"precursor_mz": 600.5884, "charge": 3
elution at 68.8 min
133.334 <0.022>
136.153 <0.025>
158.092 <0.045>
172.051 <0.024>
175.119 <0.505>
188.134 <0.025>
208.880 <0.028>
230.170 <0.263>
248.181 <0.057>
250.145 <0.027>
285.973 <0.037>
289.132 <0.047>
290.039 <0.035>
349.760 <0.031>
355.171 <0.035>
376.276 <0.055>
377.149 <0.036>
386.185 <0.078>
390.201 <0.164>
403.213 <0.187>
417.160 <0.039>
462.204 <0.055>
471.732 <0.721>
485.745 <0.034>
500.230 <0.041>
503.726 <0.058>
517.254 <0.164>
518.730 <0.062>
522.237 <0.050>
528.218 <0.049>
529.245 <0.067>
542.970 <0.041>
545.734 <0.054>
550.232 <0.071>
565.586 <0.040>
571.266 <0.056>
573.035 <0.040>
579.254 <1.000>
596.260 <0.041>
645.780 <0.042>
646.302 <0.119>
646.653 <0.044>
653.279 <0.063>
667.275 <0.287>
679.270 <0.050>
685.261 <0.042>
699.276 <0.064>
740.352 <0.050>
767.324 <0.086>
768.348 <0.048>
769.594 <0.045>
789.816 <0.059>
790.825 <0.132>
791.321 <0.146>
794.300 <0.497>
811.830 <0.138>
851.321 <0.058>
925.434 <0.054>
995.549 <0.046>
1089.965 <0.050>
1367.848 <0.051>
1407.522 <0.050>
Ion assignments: {"y1 +R": 175.119, "y3 +PM": 403.213, "y4 +N": 517.254, "y5 +E": 646.302, "y8++ +GM(+15.99)R": 503.726, "b1 +(+229.16)-C(+57.02)": 390.201, "b2 +C(+57.02)": 550.232, "b3 +E": 679.270, "b4 +D": 794.300, "b5 +G": 851.321, "b9++": 699.276, "y1-NH3": 158.092, "y2-NH3": 289.132, "y3-NH3": 386.185, "y4-NH3": 500.230, "y8-CH4SO++": 471.732, "a2": 522.237, "prec-CH4SO+++": 579.254, "whole tag": 230.170}
Likeliest peptide: (+229.16)-C(+57.02)C(+57.02)EDGM(+15.99)RENPMR, high, 99%
Modifications: a TMT 6/10/11-plex tag on the N-terminus, carbamidomethylation on C1, carbamidomethylation on C2 and oxidation on M6
Chemical formula: C65[13C]4H115N22[15N]O25S4
Explained intensity: 63%
Bond coverage: 9 of 11
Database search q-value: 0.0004
Neutral mass: 1798.743 Da
Order not shown by the fragments: M6-R7, P10-M11

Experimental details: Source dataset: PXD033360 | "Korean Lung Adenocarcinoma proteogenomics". organism=Homo sapiens. Experimental condition: material: lung tissue; clinical group: never-smoker lung adenocarcinoma without EGFR or ALK alteration; extract: tryptic peptides, high-pH reversed-phase fraction, global proteome; fraction: 4. Enzymatic digestion was performed using trypsin. Fragment spectra were generated by HCD and measured on Q Exactive.